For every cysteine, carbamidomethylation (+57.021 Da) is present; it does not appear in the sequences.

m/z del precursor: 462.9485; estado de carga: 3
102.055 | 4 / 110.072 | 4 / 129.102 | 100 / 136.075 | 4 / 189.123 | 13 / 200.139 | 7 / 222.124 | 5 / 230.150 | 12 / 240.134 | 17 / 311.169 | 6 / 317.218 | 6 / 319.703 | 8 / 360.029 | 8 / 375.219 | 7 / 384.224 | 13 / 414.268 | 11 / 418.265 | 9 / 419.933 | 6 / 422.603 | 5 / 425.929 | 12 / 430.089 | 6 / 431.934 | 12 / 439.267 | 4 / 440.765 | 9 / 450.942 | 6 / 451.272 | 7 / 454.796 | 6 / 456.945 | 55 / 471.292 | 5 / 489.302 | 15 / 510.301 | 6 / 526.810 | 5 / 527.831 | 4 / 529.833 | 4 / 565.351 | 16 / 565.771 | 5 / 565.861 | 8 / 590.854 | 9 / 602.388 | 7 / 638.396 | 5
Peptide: EKAKAKELATKLG
Match confidence: confident
PTMs: none; Molecular formula: C61H111N17O19; Explained intensity: 56%; Backbone bonds with an ion: 8 of 12; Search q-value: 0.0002; Source protein: Large ribosomal subunit protein eL8 (RPL7A, P62424); Species: Homo sapiens; Measured neutral mass: 1385.824 Da; Residues the ladder does not order: K4-E7, L12-G13
Fragment matches: y2 +LG 189.123, y3 +K 317.218, y4 +T 418.265, y5 +A 489.302, y6 +L 602.388, y10^2 529.833, y11^2 +A 565.351, y12^3 +K 419.933, y5-H2O 471.292, b2-H2O 240.134, b3-H2O 311.169, b4-H2O 439.267, b5-H2O 510.301, b6-H2O 638.396, b6-H2O^2 319.703, b7-H2O^2 384.224, b8-H2O^2 440.765, b10-H2O^2 526.810, b11-H2O^2 590.854, a1 102.055, a2 230.150, parent-H2O^3 456.945, internal-KA 200.139, internal-LATK 414.268

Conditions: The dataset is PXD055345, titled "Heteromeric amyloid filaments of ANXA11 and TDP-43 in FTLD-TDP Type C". Sample origin: Homo sapiens. Sarkosyl-insoluble filaments, HFIP disassembly, urea, reduction/alkylation, chymotrypsin digestion, STAGE-tip fractionation (5-60% MeCN), nanoLC C18, Q Exactive Plus, DDA top15. Experimental condition: material: prefrontal cortex, sarkosyl-insoluble filament extract; clinical group: FTLD-TDP type C; extract: sarkosyl-insoluble, chymotrypsin digest; fraction: 4. Protease for the digest: chymotrypsin. These are HCD spectra acquired on Q Exactive Plus.